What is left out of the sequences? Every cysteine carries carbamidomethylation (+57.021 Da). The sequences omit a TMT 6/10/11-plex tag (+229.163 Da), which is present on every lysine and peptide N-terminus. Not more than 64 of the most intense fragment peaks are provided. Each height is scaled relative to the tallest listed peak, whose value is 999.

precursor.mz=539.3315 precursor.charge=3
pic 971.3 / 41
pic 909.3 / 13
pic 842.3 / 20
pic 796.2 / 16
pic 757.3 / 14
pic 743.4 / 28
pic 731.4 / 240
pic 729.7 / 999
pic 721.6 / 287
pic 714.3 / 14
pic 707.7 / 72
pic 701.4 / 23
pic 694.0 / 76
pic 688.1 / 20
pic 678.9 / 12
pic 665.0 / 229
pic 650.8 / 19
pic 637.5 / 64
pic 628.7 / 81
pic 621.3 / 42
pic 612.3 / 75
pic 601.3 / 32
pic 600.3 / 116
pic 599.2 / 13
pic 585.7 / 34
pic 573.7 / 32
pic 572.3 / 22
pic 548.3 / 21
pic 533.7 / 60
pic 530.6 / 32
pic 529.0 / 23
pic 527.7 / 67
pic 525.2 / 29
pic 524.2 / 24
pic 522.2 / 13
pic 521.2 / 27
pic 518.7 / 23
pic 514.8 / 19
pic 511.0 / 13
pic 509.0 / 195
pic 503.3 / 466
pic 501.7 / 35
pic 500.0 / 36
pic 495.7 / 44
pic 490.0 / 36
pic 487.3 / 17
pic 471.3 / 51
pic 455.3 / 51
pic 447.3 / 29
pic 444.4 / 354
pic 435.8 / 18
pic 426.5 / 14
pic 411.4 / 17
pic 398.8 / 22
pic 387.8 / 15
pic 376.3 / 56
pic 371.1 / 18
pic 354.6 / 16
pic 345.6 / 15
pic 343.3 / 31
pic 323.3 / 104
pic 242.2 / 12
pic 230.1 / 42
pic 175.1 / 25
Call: LQEELEKLR
Estimated confidence: low, 50%
Lower-ranked matches: LQEEIEKIR [low, 50%]
Measured neutral mass: 1614.973 Da
Ion assignments (first sequence): y1 at 175.1 | y3++ at 323.3 | b1 at 343.3 | y5++ at 444.4 | b2 at 471.3 | y6++ at 509.0 | a3 at 572.3 | b3 at 600.3 | b3 M+1 at 601.3 | y8-H2O++ or y8-NH3++ at 628.7 | y8++ at 637.5 | b7++ at 665.0 | b8++ at 721.6

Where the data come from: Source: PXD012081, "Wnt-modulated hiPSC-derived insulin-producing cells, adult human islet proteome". The biological material was derived from Homo sapiens. Experimental condition: run type: fraction series; material: hiPSC-derived pancreatic endocrine cells and adult pancreatic islets (mixed in TMT pool); extract: basic pH reversed-phase peptide fraction. Digestion: trypsin. Spectra from Orbitrap Fusion, fragmentation method CID. Fragment m/z values are accurate only to about 0.5.